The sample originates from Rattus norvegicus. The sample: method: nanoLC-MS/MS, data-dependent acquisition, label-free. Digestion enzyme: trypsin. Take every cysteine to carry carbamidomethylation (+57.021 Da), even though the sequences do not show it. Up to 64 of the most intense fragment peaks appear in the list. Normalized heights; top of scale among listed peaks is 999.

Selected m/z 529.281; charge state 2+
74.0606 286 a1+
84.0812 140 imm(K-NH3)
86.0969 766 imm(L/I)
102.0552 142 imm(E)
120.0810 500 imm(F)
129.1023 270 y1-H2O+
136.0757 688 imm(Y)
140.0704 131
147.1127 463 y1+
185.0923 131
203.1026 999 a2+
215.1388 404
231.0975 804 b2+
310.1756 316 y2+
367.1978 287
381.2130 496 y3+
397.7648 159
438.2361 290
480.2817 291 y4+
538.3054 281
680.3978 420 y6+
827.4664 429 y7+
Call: TEFSLVAYK - very high, 99%
Theoretical neutral mass: 1056.5492 Da
Share of listed intensity explained: 81%
Backbone bonds with an ion: 6 of 8
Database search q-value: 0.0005
Cleavage: one end was not made by the enzyme